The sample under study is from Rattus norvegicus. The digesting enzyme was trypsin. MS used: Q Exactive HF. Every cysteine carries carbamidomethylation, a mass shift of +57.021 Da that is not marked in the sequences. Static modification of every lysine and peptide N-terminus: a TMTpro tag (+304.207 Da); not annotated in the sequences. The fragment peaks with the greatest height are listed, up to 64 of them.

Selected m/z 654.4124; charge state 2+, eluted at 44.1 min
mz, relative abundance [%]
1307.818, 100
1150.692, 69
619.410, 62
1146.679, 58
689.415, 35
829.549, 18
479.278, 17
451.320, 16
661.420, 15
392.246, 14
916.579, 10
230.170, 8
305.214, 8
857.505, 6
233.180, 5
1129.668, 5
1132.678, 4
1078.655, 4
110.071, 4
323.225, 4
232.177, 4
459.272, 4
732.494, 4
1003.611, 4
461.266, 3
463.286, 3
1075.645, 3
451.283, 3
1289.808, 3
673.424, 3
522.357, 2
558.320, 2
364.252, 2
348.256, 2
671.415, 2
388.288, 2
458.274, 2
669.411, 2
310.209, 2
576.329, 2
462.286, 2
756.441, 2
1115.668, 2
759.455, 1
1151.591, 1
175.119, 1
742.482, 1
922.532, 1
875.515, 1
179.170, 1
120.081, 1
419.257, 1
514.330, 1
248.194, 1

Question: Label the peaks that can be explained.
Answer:
y(1) +K	451.320
y(2) +A	522.357
y(3) +P	619.410
y(4) +L	732.494
y(5) +P	829.549
y(6) +S	916.579
b(1) +S	392.246
b(2) +S	479.278
b(3) +P	576.329
b(4) +L	689.415
b(6) +PA	857.505
b(2)-H2O	461.266
b(3)-H2O	558.320
a(1)	364.252
a(2)	451.283
a(4)	661.420
precursor	1307.818
whole tag	305.214

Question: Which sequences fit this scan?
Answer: SSPLPAK 0.99

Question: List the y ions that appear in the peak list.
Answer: y1, y2, y3, y4, y5 and y6.

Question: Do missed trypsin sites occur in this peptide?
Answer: Missed cleavages: none.

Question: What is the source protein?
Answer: BAI1-associated protein 3 (Baiap3, A0ABK0LCH6), residues 214 to 220; it is shared, with other genes numbering 2.

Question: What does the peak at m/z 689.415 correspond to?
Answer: The identity of the m/z 689.415 peak is b(4): the first 4 residues (SSPL), charge 1+.